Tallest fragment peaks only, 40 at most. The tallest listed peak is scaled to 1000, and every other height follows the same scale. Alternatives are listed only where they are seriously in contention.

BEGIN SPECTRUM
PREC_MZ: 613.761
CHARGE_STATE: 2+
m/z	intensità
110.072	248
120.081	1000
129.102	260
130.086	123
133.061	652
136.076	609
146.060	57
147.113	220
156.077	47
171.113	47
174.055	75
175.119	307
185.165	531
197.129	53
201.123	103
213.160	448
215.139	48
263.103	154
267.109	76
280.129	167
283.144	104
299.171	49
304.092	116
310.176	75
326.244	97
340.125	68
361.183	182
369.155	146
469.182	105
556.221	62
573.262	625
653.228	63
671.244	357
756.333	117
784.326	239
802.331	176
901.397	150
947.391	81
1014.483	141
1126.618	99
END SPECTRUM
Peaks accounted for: y_1 (133.061); y_2 (280.129); b_4 (469.182); b_5 (556.221); b_6 (671.244); b_7 (784.326); b_8 (947.391); y_2-NH3 (263.103); b_6-H2O (653.228); a_7 (756.333); internal EH (267.109); internal HSD (340.125); immonium H (110.072); immonium F (120.081); immonium Y (136.076)
Peptide call: AMEHSDIYFN
Assignment confidence: 99%
Molecular formula: C54H75N13O18S
Calculated mass: 1225.5074 Da
Bond coverage: 6 of 9
Cleavage: one end was not made by the enzyme

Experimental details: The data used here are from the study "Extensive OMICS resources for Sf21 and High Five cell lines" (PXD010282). Species in the dataset: Spodoptera frugiperda and Trichoplusia ni. Conditions of this sample: strain: Sf21; material: cells; extract: tryptic peptides, high pH reversed-phase prefractionated; method: MaxQuant Andromeda peak list, HCD FTMS. For digestion, trypsin was used. These are deconvoluted peaks, so an ion of higher charge, the precursor included, can appear at its 1+ m/z.